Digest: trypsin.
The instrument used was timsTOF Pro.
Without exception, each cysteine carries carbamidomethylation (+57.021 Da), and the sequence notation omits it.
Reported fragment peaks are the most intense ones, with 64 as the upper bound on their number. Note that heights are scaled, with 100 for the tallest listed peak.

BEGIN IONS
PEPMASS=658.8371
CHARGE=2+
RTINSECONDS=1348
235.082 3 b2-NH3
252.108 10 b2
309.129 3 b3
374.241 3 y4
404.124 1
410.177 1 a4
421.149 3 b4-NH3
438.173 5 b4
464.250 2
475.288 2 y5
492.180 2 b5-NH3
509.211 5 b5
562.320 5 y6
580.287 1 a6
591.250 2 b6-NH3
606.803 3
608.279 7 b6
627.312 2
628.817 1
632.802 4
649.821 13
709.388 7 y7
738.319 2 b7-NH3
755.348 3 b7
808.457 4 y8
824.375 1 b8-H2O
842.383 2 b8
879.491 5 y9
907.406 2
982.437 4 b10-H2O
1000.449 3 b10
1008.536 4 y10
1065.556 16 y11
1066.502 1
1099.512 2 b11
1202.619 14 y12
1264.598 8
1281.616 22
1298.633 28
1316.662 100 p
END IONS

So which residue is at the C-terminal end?
It is lysine (K).

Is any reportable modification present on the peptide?
No.

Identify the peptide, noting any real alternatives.
NHGEAVFSTGVAK
Reliability: very high

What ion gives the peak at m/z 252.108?
m/z 252.108 is identified as b2, representing the first 2 residues (NH), charge 1+.